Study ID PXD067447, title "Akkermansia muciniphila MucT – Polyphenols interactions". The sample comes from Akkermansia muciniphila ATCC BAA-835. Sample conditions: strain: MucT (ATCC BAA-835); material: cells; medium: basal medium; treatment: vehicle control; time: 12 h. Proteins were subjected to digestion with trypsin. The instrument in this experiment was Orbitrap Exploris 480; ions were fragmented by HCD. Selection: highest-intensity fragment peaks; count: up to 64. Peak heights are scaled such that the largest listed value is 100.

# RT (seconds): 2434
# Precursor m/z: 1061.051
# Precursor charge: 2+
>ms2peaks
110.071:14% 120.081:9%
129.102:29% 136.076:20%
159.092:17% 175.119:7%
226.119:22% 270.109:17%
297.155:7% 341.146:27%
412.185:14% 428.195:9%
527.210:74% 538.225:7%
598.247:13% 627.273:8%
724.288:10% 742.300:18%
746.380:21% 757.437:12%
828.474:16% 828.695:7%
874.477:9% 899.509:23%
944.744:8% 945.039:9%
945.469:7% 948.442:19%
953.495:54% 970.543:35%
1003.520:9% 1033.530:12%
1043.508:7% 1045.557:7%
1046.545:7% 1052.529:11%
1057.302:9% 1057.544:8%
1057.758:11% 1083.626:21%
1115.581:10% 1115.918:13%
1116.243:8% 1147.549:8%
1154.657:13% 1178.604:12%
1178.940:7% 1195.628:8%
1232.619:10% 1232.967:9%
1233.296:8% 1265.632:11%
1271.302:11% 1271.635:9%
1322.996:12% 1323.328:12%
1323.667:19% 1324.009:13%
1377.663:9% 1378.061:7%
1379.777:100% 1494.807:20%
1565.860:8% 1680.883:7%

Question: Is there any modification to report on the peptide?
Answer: No reportable modification.

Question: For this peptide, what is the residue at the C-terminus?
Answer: Glycine (G)

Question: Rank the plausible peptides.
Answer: GSAPQDADPQALAAAARNIING
Chance of being right: 0.90

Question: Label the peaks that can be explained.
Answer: internal-APQ at 297.155 | internal-PQD at 341.146 | internal-APQD at 412.185 | internal-PQDAD at 527.210 | b6-H2O at 538.225 | b7 at 627.273 | b8-H2O at 724.288 | b8 at 742.300 | y7 at 757.437 | y8 at 828.474 | y9 at 899.509 | y19++ at 953.495 | y10 at 970.543 | prec-NH3++ at 1052.529 | y11 at 1083.626 | y12 at 1154.657 | y14 at 1379.777 | y15 at 1494.807 | y16 at 1565.860 | y17 at 1680.883

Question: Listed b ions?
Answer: b7 and b8.

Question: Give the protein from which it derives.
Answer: Alanine--tRNA ligase (alaS, B2UKT4), residues 921 to 942.